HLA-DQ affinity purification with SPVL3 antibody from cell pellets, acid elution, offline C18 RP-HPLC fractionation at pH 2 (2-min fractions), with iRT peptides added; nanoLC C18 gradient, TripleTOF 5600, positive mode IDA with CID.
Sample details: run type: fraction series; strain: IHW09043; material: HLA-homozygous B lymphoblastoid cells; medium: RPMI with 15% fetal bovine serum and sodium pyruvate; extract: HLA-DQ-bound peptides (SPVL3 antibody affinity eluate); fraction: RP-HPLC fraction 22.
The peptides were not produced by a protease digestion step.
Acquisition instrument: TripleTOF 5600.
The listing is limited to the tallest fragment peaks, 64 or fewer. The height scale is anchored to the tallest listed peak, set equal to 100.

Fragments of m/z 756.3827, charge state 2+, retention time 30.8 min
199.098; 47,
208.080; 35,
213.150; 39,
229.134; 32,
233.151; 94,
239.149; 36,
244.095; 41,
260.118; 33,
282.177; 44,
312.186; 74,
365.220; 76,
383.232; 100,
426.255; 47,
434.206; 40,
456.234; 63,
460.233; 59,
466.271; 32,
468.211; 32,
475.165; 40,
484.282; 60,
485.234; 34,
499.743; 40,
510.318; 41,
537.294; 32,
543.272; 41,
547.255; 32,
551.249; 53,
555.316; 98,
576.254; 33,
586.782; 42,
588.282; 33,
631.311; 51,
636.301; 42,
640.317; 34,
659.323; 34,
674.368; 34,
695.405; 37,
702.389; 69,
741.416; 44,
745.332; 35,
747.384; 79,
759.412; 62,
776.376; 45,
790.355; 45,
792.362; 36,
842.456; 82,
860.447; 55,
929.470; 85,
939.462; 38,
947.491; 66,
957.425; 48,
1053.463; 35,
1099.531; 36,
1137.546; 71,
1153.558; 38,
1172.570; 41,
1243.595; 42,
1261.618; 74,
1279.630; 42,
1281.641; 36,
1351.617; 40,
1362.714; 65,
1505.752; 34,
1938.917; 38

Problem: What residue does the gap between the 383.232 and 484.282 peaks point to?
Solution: For a gap of 101.050, the match is threonine (T), with residue mass 101.048.

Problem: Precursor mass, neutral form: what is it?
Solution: 1510.751 Da, the result of (m/z minus 1.00728) times 2.

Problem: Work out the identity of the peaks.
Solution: y2 +TL = 233.151, b4 = 383.232, b5 +T = 484.282, b6 +A = 555.316, b7 +F = 702.389, b8 +G = 759.412, b9 +T = 860.447, b10 +S = 947.491, b14 = 1279.630, y10-H2O = 939.462, b4-H2O = 365.220, b5-H2O = 466.271, b9-H2O = 842.456, b10-H2O = 929.470, b14-H2O = 1261.618, precursor-H2O 2+ = 747.384

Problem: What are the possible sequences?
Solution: TPLATAFGTSSSSATL
Estimated probability: 99%

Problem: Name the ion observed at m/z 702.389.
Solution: Identity of m/z 702.389: b7 - the first 7 residues (TPLATAF), charge 1+.

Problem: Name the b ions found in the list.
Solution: b4, b5, b6, b7, b8, b9, b10 and b14.